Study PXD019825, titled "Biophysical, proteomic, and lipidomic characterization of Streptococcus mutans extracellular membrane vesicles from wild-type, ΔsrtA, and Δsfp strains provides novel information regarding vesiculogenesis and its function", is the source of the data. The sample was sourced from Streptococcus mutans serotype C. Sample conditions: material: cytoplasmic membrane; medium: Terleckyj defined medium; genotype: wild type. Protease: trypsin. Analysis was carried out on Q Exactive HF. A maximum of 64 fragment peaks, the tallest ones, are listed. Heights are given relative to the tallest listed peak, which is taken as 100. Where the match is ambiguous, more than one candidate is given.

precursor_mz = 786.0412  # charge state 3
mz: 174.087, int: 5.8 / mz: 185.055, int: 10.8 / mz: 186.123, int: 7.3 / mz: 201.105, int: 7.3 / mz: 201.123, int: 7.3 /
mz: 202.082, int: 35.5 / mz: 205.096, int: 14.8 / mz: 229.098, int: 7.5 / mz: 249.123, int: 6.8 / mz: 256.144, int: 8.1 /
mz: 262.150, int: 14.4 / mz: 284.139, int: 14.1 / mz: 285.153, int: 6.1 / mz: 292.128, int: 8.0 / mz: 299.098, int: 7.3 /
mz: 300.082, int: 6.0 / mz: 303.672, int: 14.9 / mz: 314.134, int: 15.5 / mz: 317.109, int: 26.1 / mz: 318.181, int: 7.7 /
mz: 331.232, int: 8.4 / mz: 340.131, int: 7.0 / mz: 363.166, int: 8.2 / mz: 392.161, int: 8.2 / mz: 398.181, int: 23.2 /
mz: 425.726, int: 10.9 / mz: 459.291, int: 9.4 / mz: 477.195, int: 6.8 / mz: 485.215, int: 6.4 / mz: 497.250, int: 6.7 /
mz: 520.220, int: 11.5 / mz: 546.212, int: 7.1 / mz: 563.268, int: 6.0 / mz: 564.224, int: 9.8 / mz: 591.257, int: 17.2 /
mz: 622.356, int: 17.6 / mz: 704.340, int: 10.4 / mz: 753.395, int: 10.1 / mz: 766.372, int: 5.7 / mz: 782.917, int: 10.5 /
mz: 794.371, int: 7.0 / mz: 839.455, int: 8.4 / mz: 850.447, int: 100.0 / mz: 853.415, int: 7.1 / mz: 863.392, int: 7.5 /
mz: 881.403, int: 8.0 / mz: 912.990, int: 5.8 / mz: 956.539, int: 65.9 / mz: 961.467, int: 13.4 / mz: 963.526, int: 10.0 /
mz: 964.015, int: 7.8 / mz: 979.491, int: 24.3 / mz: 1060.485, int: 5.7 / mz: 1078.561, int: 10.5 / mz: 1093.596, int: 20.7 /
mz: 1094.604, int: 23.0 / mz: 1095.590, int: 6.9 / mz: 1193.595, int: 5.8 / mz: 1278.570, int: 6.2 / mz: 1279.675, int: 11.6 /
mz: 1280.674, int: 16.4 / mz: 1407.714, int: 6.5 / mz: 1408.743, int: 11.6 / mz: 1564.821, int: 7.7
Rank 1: FGLPTDYSPWNVEPMYQALK
ID confidence: very likely
Modified residues: none; Calculated monoisotopic mass: 2355.1246 Da; Mass error: -9.7 ppm; Bonds covered: 11 of 19; Protein match: 3-dehydroquinate synthase (aroB, Q8DUW2); Organism: Streptococcus mutans; Measured neutral mass: 2355.102 Da
Peak labels:
mz: 174.087, int: 5.8 [unknown] / mz: 185.055, int: 10.8 [unknown] / mz: 186.123, int: 7.3 [unknown] / mz: 201.105, int: 7.3 [unknown] / mz: 201.123, int: 7.3 [unknown] /
mz: 202.082, int: 35.5 [unknown] / mz: 205.096, int: 14.8 [b2] / mz: 229.098, int: 7.5 [unknown] / mz: 249.123, int: 6.8 [unknown] / mz: 256.144, int: 8.1 [unknown] /
mz: 262.150, int: 14.4 [unknown] / mz: 284.139, int: 14.1 [unknown] / mz: 285.153, int: 6.1 [unknown] / mz: 292.128, int: 8.0 [unknown] / mz: 299.098, int: 7.3 [unknown] /
mz: 300.082, int: 6.0 [unknown] / mz: 303.672, int: 14.9 [unknown] / mz: 314.134, int: 15.5 [int. PTD] / mz: 317.109, int: 26.1 [unknown] / mz: 318.181, int: 7.7 [b3] /
mz: 331.232, int: 8.4 [y3] / mz: 340.131, int: 7.0 [unknown] / mz: 363.166, int: 8.2 [int. YQA] / mz: 392.161, int: 8.2 [int. PMY] / mz: 398.181, int: 23.2 [int. PWN] /
mz: 425.726, int: 10.9 [y7++] / mz: 459.291, int: 9.4 [y4] / mz: 477.195, int: 6.8 [int. PTDY] / mz: 485.215, int: 6.4 [int. SPWN] / mz: 497.250, int: 6.7 [int. PWNV] /
mz: 520.220, int: 11.5 [int. PMYQ] / mz: 546.212, int: 7.1 [unknown] / mz: 563.268, int: 6.0 [unknown] / mz: 564.224, int: 9.8 [unknown] / mz: 591.257, int: 17.2 [int. PMYQA] /
mz: 622.356, int: 17.6 [y5] / mz: 704.340, int: 10.4 [int. PMYQAL] / mz: 753.395, int: 10.1 [y6] / mz: 766.372, int: 5.7 [a7] / mz: 782.917, int: 10.5 [unknown] /
mz: 794.371, int: 7.0 [b7] / mz: 839.455, int: 8.4 [unknown] / mz: 850.447, int: 100.0 [y7] / mz: 853.415, int: 7.1 [unknown] / mz: 863.392, int: 7.5 [b8-H2O] /
mz: 881.403, int: 8.0 [b8] / mz: 912.990, int: 5.8 [unknown] / mz: 956.539, int: 65.9 [unknown] / mz: 961.467, int: 13.4 [unknown] / mz: 963.526, int: 10.0 [unknown] /
mz: 964.015, int: 7.8 [unknown] / mz: 979.491, int: 24.3 [y8] / mz: 1060.485, int: 5.7 [unknown] / mz: 1078.561, int: 10.5 [y9] / mz: 1093.596, int: 20.7 [unknown] /
mz: 1094.604, int: 23.0 [unknown] / mz: 1095.590, int: 6.9 [unknown] / mz: 1193.595, int: 5.8 [unknown] / mz: 1278.570, int: 6.2 [b11] / mz: 1279.675, int: 11.6 [unknown] /
mz: 1280.674, int: 16.4 [unknown] / mz: 1407.714, int: 6.5 [unknown] / mz: 1408.743, int: 11.6 [unknown] / mz: 1564.821, int: 7.7 [unknown]